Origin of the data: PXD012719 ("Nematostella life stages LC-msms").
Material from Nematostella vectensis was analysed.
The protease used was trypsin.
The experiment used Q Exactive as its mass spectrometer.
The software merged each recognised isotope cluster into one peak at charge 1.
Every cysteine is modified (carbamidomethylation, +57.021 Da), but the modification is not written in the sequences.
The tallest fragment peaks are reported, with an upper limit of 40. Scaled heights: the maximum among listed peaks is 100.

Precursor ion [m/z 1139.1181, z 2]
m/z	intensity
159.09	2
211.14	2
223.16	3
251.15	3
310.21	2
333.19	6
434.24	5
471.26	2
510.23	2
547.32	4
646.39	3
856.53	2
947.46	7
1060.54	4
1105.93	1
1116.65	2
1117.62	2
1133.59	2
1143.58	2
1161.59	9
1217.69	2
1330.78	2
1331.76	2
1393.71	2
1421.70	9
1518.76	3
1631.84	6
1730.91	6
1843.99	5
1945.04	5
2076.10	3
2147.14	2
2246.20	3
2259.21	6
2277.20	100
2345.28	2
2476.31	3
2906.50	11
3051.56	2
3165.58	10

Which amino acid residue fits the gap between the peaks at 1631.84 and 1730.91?
The gap comes to 99.07. The residue that fits is valine (V), residue mass 99.07.

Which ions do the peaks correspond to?
333.19 [y2]; 434.24 [y3]; 547.32 [y4]; 646.39 [y5]; 856.53 [y7]; 1116.65 [y9]; 1217.69 [y10]; 1330.78 [y11]; 947.46 [b8]; 1060.54 [b9]; 1161.59 [b10]; 1421.70 [b12]; 1518.76 [b13]; 1631.84 [b14]; 1730.91 [b15]; 1843.99 [b16]; 1945.04 [b17]; 1143.58 [b10-H2O]; 1133.59 [a10]; 1393.71 [a12]; 310.21 [internal-PIV]; 471.26 [internal-PYPI]; 159.09 [immonium W]

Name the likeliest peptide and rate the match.
  VREFSVNDITPYPIVLTWK: 99%